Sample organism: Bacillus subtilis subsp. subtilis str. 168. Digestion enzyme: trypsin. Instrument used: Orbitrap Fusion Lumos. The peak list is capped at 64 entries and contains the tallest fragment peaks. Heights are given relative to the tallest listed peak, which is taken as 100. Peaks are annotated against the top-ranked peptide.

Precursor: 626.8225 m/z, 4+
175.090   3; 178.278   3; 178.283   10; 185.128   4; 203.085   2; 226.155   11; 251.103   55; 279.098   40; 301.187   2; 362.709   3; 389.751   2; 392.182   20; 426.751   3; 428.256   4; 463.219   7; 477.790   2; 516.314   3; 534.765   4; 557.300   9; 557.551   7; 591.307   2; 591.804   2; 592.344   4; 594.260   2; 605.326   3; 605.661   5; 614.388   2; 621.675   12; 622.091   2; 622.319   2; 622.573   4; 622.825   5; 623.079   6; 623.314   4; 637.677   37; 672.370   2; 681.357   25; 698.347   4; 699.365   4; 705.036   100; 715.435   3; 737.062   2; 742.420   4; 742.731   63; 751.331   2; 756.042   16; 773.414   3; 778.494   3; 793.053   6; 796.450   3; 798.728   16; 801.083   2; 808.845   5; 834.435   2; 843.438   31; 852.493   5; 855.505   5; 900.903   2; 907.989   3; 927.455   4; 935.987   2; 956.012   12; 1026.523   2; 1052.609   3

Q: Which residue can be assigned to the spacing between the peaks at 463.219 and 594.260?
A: The residue mass of methionine (M) is 131.040, which matches the gap of 131.041.

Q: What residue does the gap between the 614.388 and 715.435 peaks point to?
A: Difference 101.047, in line with threonine (T) (residue mass 101.048).

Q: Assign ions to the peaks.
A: y3 (301.187); y6 (614.388); y7 (715.435); y8 (852.493); y8^2+ (426.751); y10 (1052.609); y12^2+ (672.370); y15^2+ (843.438); y16^3+ (605.326); y17^2+ (956.012); y17^3+ (637.677); y18^3+ (681.357); y19^3+ (705.036); y20^3+ (742.731); y20^4+ (557.300); b2 (279.098); b3 (392.182); b4 (463.219); b5 (594.260); y2-H2O (226.155); y15-H2O^2+ (834.435); a2 (251.103); precursor-H2O^4+ (622.319); internal AM-CO (175.090); internal IA (185.128); internal AM (203.085); y20^4+ M+1 (557.551); y16^3+ M+1 (605.661); precursor-H2O^4+ M+1 (622.573); precursor-H2O^4+ M+2 (622.825); precursor-H2O^4+ M+3 (623.079)

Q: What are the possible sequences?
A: DYIAMPKPNMYQSLHTTVIGPK - 0.99